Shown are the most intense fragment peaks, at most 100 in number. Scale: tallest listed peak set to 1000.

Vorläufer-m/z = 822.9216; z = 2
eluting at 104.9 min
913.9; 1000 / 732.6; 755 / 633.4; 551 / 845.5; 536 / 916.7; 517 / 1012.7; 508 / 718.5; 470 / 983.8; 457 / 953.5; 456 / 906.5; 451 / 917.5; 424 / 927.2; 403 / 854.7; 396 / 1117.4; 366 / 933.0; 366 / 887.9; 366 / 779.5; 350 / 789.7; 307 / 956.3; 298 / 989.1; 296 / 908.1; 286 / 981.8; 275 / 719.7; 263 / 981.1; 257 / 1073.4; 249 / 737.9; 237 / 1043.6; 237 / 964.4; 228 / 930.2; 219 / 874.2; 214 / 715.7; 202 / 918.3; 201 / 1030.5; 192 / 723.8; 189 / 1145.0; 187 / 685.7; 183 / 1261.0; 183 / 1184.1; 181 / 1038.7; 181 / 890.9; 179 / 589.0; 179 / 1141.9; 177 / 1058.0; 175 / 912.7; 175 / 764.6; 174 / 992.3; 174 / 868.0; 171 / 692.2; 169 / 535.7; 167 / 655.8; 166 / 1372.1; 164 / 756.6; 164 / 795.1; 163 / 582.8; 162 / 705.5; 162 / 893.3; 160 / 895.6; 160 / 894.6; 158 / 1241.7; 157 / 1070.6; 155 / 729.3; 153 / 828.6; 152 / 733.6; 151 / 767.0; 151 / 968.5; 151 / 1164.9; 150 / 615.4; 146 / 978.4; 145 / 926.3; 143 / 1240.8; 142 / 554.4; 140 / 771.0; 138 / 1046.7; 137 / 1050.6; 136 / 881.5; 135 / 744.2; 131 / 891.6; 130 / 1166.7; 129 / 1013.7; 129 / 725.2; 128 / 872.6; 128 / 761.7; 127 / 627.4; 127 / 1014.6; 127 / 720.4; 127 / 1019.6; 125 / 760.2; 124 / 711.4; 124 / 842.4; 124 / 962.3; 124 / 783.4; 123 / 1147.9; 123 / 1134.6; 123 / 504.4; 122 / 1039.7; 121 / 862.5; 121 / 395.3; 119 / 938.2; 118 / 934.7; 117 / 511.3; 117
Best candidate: SAAVEAAEALVEVETR
Confidence in the match: 95%
Modified residues: none
Elemental formula: C69H117N19O27
Mass error: -4.9 ppm
Explained intensity: 19%
Backbone bonds with an ion: 8 of 15
Observed mass: 1643.829 Da
Order taken from the database: A3-E8, E14-R16
Fragment ions: 504.4 is y4, 511.3 is b6-18, 633.4 is y5, 732.6 is y6, 733.6 is y6 13C, 744.2 is y14(2+), 779.5 is y15(2+), 845.5 is y7, 895.6 is b10-18, 916.7 is y8, 1012.7 is b11, 1013.7 is b11 13C, 1240.8 is b13

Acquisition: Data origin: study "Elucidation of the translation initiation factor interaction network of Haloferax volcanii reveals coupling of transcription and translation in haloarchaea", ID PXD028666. The sample analysed here came from Haloferax volcanii. Sample conditions: material: cytoplasmic extract, nickel affinity eluate; extract: His6-tag co-affinity isolation, tryptic digest. Proteins were cut into peptides with trypsin. Measured on LTQ Orbitrap Velos (CID). Fragment m/z values are accurate only to about 0.5.